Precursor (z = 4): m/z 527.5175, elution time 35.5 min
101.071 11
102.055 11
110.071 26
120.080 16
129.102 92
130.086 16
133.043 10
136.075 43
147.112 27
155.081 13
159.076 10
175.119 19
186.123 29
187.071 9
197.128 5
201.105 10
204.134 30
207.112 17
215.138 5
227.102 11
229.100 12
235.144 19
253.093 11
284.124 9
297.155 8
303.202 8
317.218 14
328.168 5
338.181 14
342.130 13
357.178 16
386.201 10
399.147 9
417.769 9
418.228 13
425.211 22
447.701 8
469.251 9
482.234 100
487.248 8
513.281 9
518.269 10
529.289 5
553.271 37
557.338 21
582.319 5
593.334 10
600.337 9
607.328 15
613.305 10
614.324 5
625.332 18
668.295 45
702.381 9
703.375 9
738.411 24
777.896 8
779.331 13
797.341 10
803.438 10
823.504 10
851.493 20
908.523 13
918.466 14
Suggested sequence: GKEATLTKPMVGPEDAGSYR (confidence 99%)
PTMs: none | Elemental formula: C90H147N25O31S | Calculated mass: 2106.0416 Da | Matched intensity: 44% | Backbone bonds with an ion: 13 of 19 | Source protein: Izumo sperm-egg fusion protein 1 (IZUMO1, Q8IYV9) | Position in protein: 213-232 | Taxon: Homo sapiens | Measured neutral mass: 2106.041 Da | Stretches of unproven order: G1-K2, E3-A4, T7-M10, V11-G12
Fragment annotation: 102.055 is Imm-E, 136.075 is Imm-Y, 175.119 is y1, 186.123 is b2, 284.124 is GPE internal, 297.155 is b3-18, 328.168 is PMV internal, 338.181 is y2, 342.130 is PED internal, 386.201 is b4, 399.147 is GPED internal, 425.211 is y3, 447.701 is y8^2, 482.234 is y4, 487.248 is b5, 529.289 is b10^2, 553.271 is y5, 582.319 is b6-18, 600.337 is b6, 607.328 is b12^2, 668.295 is y6, 777.896 is b15^2, 779.331 is y7-18, 797.341 is y7, 908.523 is b9-18

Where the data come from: Sampled organism(s): Homo sapiens. Peptides were generated by digestion with trypsin. Peptides were fragmented with HCD.